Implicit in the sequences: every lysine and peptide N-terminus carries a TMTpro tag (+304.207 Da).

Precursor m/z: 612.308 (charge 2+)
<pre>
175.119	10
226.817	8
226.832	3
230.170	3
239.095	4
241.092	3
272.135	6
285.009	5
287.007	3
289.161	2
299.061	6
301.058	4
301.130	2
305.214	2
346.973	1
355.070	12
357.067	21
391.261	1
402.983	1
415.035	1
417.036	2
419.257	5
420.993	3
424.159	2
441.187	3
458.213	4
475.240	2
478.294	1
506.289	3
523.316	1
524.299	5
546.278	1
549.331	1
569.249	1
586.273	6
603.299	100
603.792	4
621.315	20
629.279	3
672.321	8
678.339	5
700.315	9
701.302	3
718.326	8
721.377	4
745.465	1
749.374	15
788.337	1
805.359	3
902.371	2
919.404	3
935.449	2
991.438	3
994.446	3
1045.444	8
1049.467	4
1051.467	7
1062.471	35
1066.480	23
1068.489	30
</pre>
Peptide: NSN[Deamidated]GAWNR
Chance of being right: 99%
Molecular formula: C45[13C]7H79N15[15N]2O17
Theoretical neutral mass: 1222.6015 Da
Matched intensity: 47%
Backbone bonds with an ion: 7 of 7
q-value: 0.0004
Precursor neutral mass: 1222.601 Da
Identified fragments:
mz,ion
175.119,y1
289.161,y2
475.240,y3
546.278,y4
603.299,y5
718.326,y6
805.359,y7
419.257,b1
506.289,b2
621.315,b3
678.339,b4
749.374,b5
935.449,b6
272.135,y2-NH3
458.213,y3-NH3
586.273,y5-NH3
701.302,y6-NH3
788.337,y7-NH3
391.261,a1
478.294,a2
721.377,a5
603.792,p-NH3^2
301.130,internal-WN
305.214,intact tag

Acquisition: The proteins underwent trypsin digestion. Instrument = Orbitrap Fusion Lumos.